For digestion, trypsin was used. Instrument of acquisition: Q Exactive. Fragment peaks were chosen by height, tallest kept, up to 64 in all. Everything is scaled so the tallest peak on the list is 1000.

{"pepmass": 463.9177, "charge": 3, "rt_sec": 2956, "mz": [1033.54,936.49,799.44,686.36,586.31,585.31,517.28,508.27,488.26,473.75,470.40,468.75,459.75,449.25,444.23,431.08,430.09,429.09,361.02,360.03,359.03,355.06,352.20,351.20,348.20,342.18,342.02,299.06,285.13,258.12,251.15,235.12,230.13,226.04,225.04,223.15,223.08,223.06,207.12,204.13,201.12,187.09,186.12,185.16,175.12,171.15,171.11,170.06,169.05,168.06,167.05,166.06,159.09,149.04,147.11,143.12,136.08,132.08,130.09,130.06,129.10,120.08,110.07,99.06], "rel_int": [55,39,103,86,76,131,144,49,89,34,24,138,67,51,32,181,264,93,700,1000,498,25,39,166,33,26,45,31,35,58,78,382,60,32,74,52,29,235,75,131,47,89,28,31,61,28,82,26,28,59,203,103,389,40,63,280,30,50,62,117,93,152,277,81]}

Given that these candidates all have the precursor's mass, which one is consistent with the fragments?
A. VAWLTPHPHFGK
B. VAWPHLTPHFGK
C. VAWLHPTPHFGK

The answer is B.

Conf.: secure, 99%
Assignments: H immonium (110.07) | F immonium (120.08) | y1-H2O (129.10) | y1-NH3 (130.09) | a2 (143.12) | y1 (147.11) | W immonium (159.09) | b2 (171.11) | y2-H2O (186.12) | y2 (204.13) | int PHL (348.20) | y3 (351.20) | int HLT (352.20) | int PHLT (449.25) | y8-H2O++ (459.75) | y8++ (468.75) | y4 (488.26) | y9-H2O++ (508.27) | y9++ (517.28) | y5 (585.31) | y6 (686.36) | y7 (799.44)